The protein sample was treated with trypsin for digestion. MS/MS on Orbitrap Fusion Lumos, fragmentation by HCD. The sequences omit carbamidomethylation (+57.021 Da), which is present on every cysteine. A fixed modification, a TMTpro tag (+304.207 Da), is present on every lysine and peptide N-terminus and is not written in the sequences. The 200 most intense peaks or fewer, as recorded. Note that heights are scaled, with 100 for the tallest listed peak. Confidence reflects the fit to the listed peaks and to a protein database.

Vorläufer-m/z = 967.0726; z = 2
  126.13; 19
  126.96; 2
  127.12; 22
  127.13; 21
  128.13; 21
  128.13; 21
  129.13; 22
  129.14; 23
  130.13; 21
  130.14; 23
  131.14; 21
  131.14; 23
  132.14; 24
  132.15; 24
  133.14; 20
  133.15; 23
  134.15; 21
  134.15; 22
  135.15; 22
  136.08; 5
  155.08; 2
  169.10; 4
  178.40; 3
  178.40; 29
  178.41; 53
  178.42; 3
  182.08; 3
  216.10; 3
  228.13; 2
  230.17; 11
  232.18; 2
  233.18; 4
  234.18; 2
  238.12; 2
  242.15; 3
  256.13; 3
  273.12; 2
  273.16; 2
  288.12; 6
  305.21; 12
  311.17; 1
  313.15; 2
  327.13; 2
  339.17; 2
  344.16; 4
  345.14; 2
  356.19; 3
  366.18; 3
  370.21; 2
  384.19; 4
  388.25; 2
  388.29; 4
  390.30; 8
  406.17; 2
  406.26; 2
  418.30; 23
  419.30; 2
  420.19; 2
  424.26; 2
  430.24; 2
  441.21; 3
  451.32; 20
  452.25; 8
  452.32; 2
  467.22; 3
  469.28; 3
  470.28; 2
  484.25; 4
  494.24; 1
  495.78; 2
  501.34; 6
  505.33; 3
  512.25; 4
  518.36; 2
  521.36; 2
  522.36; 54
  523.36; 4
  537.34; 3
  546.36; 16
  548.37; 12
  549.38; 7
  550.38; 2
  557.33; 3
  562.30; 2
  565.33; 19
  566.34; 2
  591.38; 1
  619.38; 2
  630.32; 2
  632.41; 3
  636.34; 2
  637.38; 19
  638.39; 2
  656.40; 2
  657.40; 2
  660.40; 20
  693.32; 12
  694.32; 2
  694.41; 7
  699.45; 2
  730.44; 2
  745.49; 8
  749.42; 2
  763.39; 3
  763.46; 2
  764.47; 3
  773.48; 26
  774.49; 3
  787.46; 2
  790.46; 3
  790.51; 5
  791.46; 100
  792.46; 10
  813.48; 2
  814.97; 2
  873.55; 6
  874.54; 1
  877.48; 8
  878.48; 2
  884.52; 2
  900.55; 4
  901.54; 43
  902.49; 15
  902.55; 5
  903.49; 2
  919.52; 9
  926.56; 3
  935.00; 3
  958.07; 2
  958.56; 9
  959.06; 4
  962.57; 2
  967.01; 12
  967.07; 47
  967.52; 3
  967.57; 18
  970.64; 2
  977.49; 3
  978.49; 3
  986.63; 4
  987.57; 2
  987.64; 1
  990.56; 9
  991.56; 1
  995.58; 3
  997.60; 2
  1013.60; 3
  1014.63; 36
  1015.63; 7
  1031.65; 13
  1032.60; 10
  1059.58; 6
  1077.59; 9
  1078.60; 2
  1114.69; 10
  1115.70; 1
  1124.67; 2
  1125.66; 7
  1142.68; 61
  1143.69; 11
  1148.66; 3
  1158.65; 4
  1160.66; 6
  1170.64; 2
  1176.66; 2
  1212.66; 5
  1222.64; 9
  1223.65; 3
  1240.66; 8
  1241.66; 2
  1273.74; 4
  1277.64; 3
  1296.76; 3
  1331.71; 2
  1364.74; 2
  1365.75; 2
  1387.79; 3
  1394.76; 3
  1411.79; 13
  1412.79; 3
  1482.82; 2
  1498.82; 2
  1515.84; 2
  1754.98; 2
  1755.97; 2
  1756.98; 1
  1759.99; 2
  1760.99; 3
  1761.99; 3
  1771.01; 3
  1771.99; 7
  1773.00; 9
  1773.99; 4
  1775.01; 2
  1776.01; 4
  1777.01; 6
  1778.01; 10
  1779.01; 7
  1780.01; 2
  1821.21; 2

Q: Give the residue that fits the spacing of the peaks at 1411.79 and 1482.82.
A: Observed 71.03, residue mass 71.04, matched to alanine (A).

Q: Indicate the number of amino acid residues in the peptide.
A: Length: 12 residues.

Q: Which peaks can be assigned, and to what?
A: y1 +K 451.32, y2 +A 522.36, y3 +N(deam) 637.38, y4 +G 694.41, y5 +P 791.46, y6 +Q 919.52, y7 +L 1032.60, y8 +Q 1160.66, y9 +L 1273.74, y10 +N 1387.79, y11 +Q 1515.84, b1 +L 418.30, b2 +Q 546.36, b3 +N 660.40, b4 +L 773.48, b5 +Q 901.54, b6 +L 1014.63, b7 +Q 1142.68, b9 +PG 1296.76, b10 +N(deam) 1411.79, b11 +A 1482.82, y2-NH3 505.33, y3-H2O 619.38, y6-NH3 902.49, y11-NH3 1498.82, b5-NH3 884.52, b6-NH3 997.60, b7-H2O 1124.67, b7-NH3 1125.66, b10-NH3 1394.76, a1 390.30, a2 518.36, a3 632.41, a4 745.49, a5 873.55, a6 986.63, a7 1114.69, p-H2O^2 958.07, p-NH3^2 958.56, p^2 967.07, internal-PG 155.08, internal-NL 228.13, internal-LQ 242.15, internal-QNL 356.19, internal-QLQ 370.21, internal-NLQL 469.28, internal-QNLQ 484.25, tag ion 305.21, reporter ion 126.13, reporter ion 127.12, reporter ion 127.13, reporter ion 128.13, reporter ion 128.13, reporter ion 129.13, reporter ion 129.14, reporter ion 130.13, reporter ion 130.14, reporter ion 131.14, reporter ion 131.14, reporter ion 132.14, reporter ion 132.15, reporter ion 133.14, reporter ion 133.15, reporter ion 134.15, reporter ion 134.15, reporter ion 135.15, b1 13C 419.30, y1 13C 452.32, internal-NLQL 13C 470.28, y2 13C 523.36, y3 13C 638.39, b4 13C 774.49, y5 13C 792.46, a5 13C 874.54, b5 13C 902.55, y6-NH3 13C 903.49, p-NH3^2 13C 959.06, p^2 13C 967.57, a6 13C 987.64, b6 13C 1015.63, a7 13C 1115.70, b7 13C 1143.69, b10 13C 1412.79

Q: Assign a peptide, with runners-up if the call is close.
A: LQNLQLQPGN(deam)AK
Estimated confidence: 99%

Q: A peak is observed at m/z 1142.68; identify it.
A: m/z 1142.68: b7, the first 7 residues (LQNLQLQ), charge 1+.

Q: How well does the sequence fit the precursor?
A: Error in ppm: +0.9 (calculated m/z 967.0718).

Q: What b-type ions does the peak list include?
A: b1, b2, b3, b4, b5, b6, b7, b9, b10 and b11.

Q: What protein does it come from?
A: Sterol carrier protein 2 (SCP2, P22307), residues 535 to 546.